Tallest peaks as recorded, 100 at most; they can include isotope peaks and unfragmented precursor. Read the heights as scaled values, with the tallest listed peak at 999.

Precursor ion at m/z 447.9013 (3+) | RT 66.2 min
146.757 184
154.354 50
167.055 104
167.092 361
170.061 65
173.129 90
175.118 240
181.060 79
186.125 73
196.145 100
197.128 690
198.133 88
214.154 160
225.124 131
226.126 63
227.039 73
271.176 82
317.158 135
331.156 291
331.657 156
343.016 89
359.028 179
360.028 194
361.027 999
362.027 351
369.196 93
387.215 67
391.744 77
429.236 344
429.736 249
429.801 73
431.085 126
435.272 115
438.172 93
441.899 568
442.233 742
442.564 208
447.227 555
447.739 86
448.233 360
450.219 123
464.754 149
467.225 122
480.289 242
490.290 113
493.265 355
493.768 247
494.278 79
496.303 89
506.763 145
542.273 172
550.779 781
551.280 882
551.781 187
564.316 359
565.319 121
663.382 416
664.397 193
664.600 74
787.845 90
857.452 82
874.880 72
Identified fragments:
ion	m/z
y1	175.118
a2	214.154
b2-NH3	225.124
y2-NH3	271.176
b6-H2O^2+	331.156
b6-H2O^2+ M+1	331.657
y6^2+	429.236
y6^2+ M+1	429.736
y3	435.272
internal DGAH(cam)	438.172
precursor-H2O^3+	441.899
precursor-H2O^3+ M+1	442.233
precursor-H2O^3+ M+2	442.564
y7^2+	464.754
b5-H2O	467.225
y8^2+	493.265
y8^2+ M+1	493.768
y9^2+	550.779
y9^2+ M+1	551.280
y9^2+ M+2	551.781
y4	564.316
y4 M+1	565.319
y5	663.382
Leading candidate: QLDGAH(cam)VEFLR
ID confidence: 0.90
Modifications: carbamidomethylation on H6 | Molecular formula: C59H92N18O18 | Calculated monoisotopic mass: 1340.6837 Da | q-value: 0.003

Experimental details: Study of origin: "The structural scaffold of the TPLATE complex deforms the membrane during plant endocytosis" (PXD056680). The sample under study is from Arabidopsis thaliana. The peptides come from proteins digested with trypsin.